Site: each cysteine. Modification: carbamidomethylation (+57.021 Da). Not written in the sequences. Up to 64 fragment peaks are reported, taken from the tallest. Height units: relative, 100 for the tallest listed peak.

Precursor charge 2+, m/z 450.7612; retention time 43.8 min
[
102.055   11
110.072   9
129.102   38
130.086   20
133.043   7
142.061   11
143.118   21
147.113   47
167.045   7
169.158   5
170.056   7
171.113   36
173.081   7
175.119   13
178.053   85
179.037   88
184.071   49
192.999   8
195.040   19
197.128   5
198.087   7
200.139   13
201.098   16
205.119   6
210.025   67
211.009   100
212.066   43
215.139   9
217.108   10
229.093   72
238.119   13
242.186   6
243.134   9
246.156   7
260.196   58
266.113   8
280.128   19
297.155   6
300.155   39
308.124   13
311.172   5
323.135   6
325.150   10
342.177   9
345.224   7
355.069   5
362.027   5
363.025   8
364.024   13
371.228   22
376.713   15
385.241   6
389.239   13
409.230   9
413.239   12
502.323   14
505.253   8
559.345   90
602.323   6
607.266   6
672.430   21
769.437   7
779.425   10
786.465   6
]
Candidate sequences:
1. NNIGLELK (very strong, 99%)
Monoisotopic mass: 899.5076 Da
Mass error: +0.2 ppm
Share of listed intensity explained: 42%
Observed mass: 899.508 Da
Order not shown by the fragments: none
Ions assigned:
147.113 → y(1)
260.196 → y(2)
389.239 → y(3)
502.323 → y(4)
559.345 → y(5)
672.430 → y(6)
786.465 → y(7)
229.093 → b(2)
342.177 → b(3)
129.102 → y(1)-H2O
130.086 → y(1)-NH3
242.186 → y(2)-H2O
371.228 → y(3)-H2O
769.437 → y(7)-NH3
212.066 → b(2)-NH3
325.150 → b(3)-NH3
201.098 → a(2)
300.155 → internal GLE
413.239 → internal IGLE
102.055 → Imm-E

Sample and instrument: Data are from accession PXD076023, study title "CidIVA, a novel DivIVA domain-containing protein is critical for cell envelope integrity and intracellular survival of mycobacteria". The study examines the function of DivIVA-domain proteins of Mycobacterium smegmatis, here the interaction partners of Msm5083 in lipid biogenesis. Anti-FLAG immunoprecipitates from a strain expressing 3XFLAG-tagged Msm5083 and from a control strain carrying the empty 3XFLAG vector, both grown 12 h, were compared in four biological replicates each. The proteins underwent trypsin digestion. The instrument was orbitrap, and the fragmentation method was HCD.